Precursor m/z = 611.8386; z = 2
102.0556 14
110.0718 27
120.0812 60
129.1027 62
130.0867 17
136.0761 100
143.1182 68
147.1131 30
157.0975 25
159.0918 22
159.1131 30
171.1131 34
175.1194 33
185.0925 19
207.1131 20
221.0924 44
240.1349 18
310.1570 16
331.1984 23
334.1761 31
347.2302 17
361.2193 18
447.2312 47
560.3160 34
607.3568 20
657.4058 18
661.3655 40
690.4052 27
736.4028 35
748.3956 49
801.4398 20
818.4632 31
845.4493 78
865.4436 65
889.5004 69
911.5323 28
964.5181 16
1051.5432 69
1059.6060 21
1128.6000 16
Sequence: YGLAQTIESIK
Estimated probability: 99%
Other candidates: -
Mods: none | Matched intensity: 34% | Bonds covered: 7 of 10 | From protein: Tubulin-specific chaperone, putative (Tb10.61.2930, Q388K4) | Position in protein: 22-32 | Protein's organism: Trypanosoma brucei
Marked peaks: {"136.0761": "Y immonium", "889.5004": "y8+", "129.1027": "y1-H2O+", "221.0924": "b2+", "818.4632": "y7+", "334.1761": "b3+", "147.1131": "y1+", "690.4052": "y6+", "1059.6060": "y10+", "801.4398": "y7-NH3+", "130.0867": "y1-NH3+", "347.2302": "y3+", "102.0556": "E immonium"}

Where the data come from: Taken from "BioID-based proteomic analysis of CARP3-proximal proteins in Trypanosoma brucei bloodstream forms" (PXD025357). Species sampled: Trypanosoma brucei. Sample details: material: cells; time: bloodstream form. Proteolysis: trypsin. The measurements were made on Q Exactive. Note that fragments of known charge are reported as if singly charged.